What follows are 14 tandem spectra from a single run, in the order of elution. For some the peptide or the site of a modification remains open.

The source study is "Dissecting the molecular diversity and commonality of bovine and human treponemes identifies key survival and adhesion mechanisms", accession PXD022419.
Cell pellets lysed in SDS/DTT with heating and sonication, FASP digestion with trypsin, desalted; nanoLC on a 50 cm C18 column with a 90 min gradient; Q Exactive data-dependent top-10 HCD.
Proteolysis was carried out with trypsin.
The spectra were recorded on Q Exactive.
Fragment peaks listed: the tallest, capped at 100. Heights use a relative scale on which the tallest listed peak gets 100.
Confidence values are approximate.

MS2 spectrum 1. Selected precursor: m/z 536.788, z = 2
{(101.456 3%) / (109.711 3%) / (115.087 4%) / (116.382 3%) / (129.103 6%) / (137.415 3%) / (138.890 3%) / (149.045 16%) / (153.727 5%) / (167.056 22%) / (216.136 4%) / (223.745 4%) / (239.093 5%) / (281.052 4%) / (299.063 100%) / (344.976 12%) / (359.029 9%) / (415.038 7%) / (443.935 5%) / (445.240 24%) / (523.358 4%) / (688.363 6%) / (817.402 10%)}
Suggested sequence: AALEKDPNSK
Match probability: 0.90
Fragment ions: 445.240 is y4 | 817.402 is y7 | 129.103 is y1-H2O | 688.363 is y6 | 216.136 is y2-H2O | 115.087 is a2

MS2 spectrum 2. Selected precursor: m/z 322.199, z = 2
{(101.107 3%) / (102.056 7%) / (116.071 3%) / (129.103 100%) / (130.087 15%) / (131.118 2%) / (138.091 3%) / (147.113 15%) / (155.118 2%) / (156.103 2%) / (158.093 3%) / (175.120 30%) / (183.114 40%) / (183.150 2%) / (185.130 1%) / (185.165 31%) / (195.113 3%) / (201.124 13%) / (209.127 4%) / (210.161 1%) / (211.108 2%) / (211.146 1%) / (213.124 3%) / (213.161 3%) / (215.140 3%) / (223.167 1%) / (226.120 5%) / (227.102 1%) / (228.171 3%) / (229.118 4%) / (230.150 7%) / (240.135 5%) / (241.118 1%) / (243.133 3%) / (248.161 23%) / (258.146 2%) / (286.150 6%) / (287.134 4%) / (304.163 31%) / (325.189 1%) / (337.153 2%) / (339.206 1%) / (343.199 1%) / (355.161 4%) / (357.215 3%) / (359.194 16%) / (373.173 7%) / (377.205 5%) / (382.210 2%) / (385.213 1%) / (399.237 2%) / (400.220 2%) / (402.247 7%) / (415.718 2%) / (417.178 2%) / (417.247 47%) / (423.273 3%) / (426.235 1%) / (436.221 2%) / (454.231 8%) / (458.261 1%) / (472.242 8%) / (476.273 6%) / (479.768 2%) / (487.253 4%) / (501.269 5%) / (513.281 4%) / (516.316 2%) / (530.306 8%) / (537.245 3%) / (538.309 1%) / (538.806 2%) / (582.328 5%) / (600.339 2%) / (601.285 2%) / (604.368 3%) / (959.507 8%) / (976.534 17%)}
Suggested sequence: no confident match

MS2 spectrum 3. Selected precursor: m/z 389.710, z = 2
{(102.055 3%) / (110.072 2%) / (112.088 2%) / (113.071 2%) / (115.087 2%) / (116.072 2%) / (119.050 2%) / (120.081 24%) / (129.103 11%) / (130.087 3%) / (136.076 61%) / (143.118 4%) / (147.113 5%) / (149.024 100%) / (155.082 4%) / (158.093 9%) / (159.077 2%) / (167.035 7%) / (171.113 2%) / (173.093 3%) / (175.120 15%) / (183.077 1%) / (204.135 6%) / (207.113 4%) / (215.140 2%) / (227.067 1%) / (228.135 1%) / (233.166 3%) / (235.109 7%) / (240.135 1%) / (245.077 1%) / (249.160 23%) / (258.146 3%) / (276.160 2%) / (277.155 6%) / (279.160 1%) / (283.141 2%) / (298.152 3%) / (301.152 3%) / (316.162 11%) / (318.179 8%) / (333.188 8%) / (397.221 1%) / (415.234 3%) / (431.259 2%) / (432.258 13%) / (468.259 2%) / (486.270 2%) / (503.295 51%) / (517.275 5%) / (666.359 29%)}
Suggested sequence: EAFINGK
Match probability: 0.70
Fragment ions: 120.081 is imm. F | 129.103 is y1-H2O | 318.179 is y3 | 204.135 is y2 | 147.113 is y1 | 130.087 is y1-NH3 | 102.055 is a1 | 301.152 is y3-NH3 | 173.093 is a2 | 431.259 is y4 | 183.077 is b2-H2O
Further peaks fit a co-eluting peptide: LYAVASR (2+, m/z 390.23): 175.120 is y1 | 277.155 is b2 | 333.188 is y3 | 432.258 is y4 | 503.295 is y5 | 666.359 is y6

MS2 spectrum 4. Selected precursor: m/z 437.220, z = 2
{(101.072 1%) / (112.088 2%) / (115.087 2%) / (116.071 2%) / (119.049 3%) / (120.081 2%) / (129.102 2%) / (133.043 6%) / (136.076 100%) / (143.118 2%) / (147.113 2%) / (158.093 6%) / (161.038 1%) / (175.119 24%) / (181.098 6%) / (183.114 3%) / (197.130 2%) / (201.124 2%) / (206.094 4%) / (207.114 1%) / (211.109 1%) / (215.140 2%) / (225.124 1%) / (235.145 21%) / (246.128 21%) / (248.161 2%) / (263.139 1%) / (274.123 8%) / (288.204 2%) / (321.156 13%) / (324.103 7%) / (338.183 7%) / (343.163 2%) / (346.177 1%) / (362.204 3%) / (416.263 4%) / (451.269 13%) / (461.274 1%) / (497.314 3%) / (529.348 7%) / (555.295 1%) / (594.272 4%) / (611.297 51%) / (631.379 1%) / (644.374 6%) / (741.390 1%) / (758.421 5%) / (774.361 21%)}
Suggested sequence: unknown
A peptide near this m/z would explain some peaks: LNDIQLR (2+, m/z 436.25): 175.119 is y1 | 288.204 is y2 | 343.163 is b3 | 416.263 is y3 | 529.348 is y4 | 644.374 is y5 | 758.421 is y6

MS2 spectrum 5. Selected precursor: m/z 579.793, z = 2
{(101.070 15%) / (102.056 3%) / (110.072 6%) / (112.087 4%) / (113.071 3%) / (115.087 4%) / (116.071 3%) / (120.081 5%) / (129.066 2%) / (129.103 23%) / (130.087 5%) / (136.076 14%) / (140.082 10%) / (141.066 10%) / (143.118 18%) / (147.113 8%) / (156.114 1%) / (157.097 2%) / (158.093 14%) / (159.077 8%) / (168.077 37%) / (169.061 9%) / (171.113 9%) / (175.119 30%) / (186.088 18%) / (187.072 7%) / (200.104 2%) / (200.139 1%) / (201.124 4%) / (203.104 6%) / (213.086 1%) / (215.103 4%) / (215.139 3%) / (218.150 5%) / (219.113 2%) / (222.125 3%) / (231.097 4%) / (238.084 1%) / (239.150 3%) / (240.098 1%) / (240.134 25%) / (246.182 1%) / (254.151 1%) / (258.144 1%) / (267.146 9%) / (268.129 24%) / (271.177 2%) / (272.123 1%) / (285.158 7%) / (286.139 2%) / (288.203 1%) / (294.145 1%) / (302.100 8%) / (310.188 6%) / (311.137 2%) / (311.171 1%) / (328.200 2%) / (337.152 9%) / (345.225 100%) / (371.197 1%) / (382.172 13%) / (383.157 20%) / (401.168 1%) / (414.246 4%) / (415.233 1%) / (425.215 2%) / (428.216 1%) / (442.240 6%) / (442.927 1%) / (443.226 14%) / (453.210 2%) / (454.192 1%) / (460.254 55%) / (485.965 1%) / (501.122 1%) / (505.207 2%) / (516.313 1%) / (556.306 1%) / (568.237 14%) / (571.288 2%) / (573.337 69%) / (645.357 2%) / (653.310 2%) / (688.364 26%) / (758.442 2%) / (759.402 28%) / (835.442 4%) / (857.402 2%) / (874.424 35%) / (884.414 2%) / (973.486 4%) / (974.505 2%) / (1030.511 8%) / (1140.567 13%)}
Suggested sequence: AVDDNQDLLR
Match probability: 0.65
Fragment ions: 175.119 is y1 | 268.129 is b3-H2O | 383.157 is b4-H2O | 143.118 is a2 | 101.070 is imm. Q | 158.093 is y1-NH3 | 171.113 is b2 | 112.087 is imm. R-NH3 | 271.177 is y2-NH3 | 286.139 is b3 | 516.313 is y4 | 371.197 is y6-NH3^2 | 401.168 is b4 | 288.203 is y2 | 428.216 is y7-H2O^2 | 258.144 is a3

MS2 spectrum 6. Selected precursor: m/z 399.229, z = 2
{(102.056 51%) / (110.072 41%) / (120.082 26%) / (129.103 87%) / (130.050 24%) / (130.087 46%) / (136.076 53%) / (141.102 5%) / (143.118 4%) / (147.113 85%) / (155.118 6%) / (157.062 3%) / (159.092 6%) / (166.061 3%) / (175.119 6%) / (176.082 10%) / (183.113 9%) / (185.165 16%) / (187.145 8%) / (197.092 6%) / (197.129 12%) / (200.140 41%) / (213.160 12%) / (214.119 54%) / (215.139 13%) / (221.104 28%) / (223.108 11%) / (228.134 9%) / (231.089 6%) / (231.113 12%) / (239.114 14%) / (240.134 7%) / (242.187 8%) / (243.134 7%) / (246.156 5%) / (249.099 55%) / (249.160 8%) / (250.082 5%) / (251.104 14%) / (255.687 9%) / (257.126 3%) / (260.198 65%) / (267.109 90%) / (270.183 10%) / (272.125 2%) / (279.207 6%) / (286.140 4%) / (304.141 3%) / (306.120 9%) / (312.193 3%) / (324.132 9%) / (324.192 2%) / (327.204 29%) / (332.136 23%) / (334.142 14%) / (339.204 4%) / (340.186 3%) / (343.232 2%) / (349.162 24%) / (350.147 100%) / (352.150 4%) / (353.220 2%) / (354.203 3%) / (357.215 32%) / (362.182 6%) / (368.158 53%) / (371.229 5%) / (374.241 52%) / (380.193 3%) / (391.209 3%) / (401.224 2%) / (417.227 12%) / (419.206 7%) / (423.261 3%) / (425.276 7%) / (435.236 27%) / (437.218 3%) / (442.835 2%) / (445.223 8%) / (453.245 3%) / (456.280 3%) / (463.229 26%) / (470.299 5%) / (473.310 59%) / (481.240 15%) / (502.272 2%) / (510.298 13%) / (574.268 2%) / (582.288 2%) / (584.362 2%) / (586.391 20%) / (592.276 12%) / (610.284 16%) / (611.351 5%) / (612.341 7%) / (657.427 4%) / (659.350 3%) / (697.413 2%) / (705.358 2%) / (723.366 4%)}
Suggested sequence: EHGLTLK
Match probability: 0.70
Fragment ions: 267.109 is b2 | 129.103 is y1-H2O | 147.113 is y1 | 260.198 is y2 | 249.099 is b2-H2O | 102.056 is a1 | 130.087 is y1-NH3 | 110.072 is imm. H | 239.114 is a2 | 306.120 is b3-H2O | 324.132 is b3 | 242.187 is y2-H2O | 419.206 is b4-H2O | 437.218 is b4 | 343.232 is y3-H2O
Further peaks fit a co-eluting peptide: EHTLELVNLK (3+, m/z 399.23): 368.158 is b3 | 374.241 is y3 | 473.310 is y4 | 481.240 is b4 | 586.391 is y5 | 610.284 is b5 | 723.366 is b6

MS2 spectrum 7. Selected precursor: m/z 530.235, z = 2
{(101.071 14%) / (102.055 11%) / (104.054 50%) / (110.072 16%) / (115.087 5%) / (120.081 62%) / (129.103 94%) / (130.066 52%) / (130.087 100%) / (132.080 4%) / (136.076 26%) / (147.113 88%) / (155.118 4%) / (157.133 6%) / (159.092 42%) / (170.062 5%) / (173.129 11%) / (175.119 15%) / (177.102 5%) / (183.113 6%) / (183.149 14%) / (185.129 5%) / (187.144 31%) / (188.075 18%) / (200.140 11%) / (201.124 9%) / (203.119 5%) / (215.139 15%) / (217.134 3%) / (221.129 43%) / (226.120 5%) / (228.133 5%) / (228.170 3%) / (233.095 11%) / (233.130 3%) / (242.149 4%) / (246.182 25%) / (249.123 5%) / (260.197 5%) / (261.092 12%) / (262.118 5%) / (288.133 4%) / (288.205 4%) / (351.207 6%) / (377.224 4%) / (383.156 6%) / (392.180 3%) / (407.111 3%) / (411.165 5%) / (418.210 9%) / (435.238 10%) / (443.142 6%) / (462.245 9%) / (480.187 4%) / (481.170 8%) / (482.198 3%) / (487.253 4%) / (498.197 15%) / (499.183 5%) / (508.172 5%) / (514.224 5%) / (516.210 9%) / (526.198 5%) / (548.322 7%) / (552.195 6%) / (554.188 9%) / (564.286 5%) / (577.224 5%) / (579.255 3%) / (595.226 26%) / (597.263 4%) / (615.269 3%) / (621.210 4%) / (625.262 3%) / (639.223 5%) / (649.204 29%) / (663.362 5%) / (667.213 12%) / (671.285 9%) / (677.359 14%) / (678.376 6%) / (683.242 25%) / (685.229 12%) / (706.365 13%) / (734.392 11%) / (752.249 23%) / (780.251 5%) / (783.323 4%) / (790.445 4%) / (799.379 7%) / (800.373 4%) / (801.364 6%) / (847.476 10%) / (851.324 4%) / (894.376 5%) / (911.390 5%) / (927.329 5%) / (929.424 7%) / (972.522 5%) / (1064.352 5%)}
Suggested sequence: no confident match

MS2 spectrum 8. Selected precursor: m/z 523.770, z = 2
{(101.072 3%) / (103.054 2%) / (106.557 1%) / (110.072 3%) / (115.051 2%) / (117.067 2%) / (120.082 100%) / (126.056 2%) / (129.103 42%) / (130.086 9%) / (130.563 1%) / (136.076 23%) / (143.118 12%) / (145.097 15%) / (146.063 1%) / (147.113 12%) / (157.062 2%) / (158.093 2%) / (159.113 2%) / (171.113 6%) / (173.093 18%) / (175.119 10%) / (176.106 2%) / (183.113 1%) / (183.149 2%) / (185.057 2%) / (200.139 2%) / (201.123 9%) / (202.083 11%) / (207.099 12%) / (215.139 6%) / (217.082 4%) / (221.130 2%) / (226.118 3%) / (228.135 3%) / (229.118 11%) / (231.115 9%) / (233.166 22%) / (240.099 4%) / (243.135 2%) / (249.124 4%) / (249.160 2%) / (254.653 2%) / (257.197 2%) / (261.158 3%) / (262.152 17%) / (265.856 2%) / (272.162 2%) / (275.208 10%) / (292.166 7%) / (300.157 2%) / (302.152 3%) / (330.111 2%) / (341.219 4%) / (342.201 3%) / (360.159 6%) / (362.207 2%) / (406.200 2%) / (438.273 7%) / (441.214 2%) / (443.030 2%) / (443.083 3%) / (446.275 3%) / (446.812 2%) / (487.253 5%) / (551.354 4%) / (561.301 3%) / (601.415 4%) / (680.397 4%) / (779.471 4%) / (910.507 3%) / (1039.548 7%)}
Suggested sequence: no confident match
A peptide near this m/z would explain some peaks: LFTAVEMVELYKK (3+, m/z 524.29): 147.113 is y1 | 261.158 is b2 | 275.208 is y2 | 362.207 is b3 | 438.273 is y3 | 551.354 is y4 | 680.397 is y5 | 779.471 is y6 | 910.507 is y7 | 1039.548 is y8

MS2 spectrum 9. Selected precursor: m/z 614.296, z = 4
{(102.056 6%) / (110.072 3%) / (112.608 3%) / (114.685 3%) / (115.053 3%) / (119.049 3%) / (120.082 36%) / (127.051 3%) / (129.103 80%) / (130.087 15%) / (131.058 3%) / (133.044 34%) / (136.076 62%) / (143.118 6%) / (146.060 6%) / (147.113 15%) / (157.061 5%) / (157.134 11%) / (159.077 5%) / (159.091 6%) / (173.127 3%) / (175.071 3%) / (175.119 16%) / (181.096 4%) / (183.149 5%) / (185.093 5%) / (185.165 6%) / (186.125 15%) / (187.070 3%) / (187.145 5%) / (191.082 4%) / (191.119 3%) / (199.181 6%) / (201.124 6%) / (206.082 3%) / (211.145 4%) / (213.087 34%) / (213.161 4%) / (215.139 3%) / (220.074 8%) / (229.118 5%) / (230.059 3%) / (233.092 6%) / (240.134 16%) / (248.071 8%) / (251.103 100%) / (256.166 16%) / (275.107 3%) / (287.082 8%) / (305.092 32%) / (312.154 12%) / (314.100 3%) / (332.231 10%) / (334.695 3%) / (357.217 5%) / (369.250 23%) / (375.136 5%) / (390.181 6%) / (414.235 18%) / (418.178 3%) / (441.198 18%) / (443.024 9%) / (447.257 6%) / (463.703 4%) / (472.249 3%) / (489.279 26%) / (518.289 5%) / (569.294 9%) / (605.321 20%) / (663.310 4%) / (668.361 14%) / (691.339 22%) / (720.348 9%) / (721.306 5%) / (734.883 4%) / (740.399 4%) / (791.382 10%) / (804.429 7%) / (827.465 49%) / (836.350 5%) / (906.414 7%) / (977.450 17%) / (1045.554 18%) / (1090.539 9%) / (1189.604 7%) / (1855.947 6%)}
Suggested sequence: no reliable match
A peptide near this m/z would explain some peaks: DYC(cam)SGLPDVEKVIADADSADGKK (4+, m/z 614.05): 147.113 is y1 | 332.231 is y3 | 447.257 is y4 | 518.289 is y5 | 720.348 is y7 | 906.414 is y9 | 977.450 is y10 | 1090.539 is y11 | 1189.604 is y12

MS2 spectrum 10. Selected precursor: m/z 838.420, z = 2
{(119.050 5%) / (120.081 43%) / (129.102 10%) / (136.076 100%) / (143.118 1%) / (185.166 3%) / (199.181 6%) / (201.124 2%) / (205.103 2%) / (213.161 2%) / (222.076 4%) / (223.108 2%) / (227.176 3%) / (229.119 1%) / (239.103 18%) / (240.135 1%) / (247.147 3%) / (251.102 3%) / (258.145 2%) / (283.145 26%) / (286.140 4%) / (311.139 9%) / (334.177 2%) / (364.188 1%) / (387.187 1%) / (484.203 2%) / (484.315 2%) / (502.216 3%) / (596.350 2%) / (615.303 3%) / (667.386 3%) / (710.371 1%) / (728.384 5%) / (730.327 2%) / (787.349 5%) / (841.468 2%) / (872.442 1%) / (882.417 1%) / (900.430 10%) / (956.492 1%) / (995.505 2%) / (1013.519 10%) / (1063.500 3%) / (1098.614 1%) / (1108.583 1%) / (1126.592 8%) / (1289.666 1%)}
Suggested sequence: not identified
A peptide near this m/z would explain some peaks: IIKEEDIDGIYFYG (2+, m/z 837.92): 227.176 is b2 | 239.103 is y2 | 484.315 is b4 | 728.384 is b6 | 841.468 is b7 | 956.492 is b8 | 1013.519 is b9 | 1126.592 is b10 | 1289.666 is b11

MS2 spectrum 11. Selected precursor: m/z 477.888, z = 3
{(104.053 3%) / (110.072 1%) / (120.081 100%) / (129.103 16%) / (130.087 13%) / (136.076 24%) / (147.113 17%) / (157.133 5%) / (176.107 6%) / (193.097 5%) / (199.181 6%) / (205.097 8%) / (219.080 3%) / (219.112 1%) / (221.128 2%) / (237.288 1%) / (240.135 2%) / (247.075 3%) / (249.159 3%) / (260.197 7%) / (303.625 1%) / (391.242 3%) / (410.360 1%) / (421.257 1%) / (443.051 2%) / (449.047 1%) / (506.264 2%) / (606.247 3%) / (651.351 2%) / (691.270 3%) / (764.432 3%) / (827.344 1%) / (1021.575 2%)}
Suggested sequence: no peptide assigned

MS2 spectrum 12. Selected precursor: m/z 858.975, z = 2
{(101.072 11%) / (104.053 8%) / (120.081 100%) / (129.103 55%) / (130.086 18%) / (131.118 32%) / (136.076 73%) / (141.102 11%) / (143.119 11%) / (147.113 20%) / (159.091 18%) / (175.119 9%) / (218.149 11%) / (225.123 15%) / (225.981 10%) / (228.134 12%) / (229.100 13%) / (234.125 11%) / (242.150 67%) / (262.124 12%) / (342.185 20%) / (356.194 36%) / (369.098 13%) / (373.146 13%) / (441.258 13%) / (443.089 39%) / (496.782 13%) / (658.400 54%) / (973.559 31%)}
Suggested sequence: IQNFQLSDLPMLVAK
Match probability: 0.85
Fragment ions: 120.081 is imm. F | 242.150 is b2 | 129.103 is y1-H2O | 658.400 is y6 | 356.194 is b3 | 147.113 is y1 | 342.185 is internal LPM | 130.086 is y1-NH3 | 225.123 is b2-NH3 | 229.100 is internal PM | 101.072 is imm. Q | 218.149 is y2 | 104.053 is imm. M

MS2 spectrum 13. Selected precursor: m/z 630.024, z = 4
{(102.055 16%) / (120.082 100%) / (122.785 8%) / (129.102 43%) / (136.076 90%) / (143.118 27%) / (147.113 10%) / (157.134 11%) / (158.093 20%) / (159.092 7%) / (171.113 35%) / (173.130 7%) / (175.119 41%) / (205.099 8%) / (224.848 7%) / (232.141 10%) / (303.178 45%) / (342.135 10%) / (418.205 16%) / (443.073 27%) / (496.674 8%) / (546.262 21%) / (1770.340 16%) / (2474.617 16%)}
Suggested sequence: not identified

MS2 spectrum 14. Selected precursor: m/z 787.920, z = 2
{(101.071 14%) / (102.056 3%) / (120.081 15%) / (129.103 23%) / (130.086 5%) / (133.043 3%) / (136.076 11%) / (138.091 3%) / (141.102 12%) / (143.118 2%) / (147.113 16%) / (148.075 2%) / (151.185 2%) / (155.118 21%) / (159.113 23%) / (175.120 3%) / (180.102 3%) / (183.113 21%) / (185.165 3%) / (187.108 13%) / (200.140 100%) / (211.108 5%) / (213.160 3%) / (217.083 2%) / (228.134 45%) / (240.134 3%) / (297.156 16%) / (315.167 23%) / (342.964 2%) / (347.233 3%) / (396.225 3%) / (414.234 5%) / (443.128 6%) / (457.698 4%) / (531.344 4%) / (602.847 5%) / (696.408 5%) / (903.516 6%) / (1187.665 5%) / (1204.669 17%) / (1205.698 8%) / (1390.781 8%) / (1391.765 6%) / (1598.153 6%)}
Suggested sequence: none found